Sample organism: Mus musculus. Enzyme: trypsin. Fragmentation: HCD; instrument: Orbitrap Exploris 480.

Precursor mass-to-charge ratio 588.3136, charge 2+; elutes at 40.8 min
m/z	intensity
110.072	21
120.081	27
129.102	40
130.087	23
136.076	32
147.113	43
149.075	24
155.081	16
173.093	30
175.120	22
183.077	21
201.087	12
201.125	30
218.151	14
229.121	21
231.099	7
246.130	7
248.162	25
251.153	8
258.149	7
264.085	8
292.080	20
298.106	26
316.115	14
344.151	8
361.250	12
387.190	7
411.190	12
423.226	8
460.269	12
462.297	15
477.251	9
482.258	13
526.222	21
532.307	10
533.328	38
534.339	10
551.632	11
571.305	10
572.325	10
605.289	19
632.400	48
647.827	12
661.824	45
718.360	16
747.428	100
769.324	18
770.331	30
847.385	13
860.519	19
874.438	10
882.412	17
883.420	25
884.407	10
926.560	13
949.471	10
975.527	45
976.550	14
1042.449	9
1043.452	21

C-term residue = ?
Lysine, written K.

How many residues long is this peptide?
11 amino acid residues.

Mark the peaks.
  147.113 y1 +K
  248.162 y2 +T
  361.250 y3 +I
  462.297 y4 +T
  533.328 y5 +A
  632.400 y6 +V
  747.428 y7 +D
  860.519 y8 +L
  975.527 y9 +D
  201.087 b2 +EA
  316.115 b3 +D
  129.102 y1-H2O
  130.087 y1-NH3
  183.077 b2-H2O
  298.106 b3-H2O
  411.190 b4-H2O
  526.222 b5-H2O
  173.093 a2
  201.125 internal DL-CO
  229.121 internal DL
  387.190 internal DVAT

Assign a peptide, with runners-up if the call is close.
EADLDVATITK
Confidence: almost certain